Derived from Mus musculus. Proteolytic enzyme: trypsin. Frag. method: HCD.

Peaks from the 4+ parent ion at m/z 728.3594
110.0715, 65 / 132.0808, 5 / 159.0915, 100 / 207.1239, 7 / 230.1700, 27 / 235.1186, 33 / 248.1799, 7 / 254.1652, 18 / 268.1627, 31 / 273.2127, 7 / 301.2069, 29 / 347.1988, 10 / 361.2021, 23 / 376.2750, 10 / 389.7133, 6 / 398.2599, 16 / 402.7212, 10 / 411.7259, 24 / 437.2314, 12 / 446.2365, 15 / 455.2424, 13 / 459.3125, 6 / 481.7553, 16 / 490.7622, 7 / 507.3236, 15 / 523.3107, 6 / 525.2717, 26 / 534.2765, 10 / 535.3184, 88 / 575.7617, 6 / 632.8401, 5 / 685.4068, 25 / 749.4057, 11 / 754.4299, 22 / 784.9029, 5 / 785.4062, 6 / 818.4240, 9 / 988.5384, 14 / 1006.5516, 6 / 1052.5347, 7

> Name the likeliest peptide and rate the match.
[TMT6plex]-APHWTSASLTEAAAHPHS[Phospho]PEM[Oxidation]K[TMT6plex] - almost certain

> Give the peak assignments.
Imm-W 159.0915
b3 535.3184
Imm-H 110.0715
PH internal 235.1186
b3^2+ 268.1627
b1 301.2069
cleaved tag 230.1700
b8-H2O^2+ 525.2717
y4-CH4SO 685.4068
b5^2+ 411.7259
b4^2+ 361.2021
b2 398.2599
b7-H2O^2+ 481.7553
a3 507.3236
b6-H2O^2+ 446.2365
b6^2+ 455.2424
y4 749.4057
b5-H2O^2+ 402.7212
b8^2+ 534.2765
y1 376.2750
y5-H3PO4 818.4240
y7-H3PO4 1052.5347
PH-CO internal 207.1239
b7^2+ 490.7622
a1 273.2127
y2-CH4SO 459.3125
y7^2+ 575.7617
y2 523.3107

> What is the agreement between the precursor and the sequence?
The error is +5.1 ppm, given a calculated m/z of 728.3557.